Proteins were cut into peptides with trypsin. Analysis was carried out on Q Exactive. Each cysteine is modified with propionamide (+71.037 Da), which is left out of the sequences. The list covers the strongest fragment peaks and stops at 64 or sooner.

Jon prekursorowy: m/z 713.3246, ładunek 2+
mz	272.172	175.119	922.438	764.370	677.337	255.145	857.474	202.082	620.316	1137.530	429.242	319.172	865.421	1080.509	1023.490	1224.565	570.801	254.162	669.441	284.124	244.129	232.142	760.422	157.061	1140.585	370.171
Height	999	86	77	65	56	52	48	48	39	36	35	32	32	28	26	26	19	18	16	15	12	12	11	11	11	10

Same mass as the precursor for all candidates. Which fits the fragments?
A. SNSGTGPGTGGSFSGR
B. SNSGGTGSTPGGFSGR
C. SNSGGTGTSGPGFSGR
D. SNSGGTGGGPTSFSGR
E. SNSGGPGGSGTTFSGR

C; SNSGGTGTSGPGFSGR. Counting the matched b and y ions gives 8 for A, 11 for B, 13 for C, 10 for D and 8 for E.

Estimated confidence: high, 99%
Fragment matches: [(175.119, "y1"), (202.082, "b2"), (232.142, "y2"), (319.172, "y3"), (620.316, "y6"), (677.337, "y7"), (764.370, "y8"), (865.421, "y9"), (922.438, "y10"), (1023.490, "y11"), (1080.509, "y12"), (1137.530, "y13"), (1224.565, "y14")]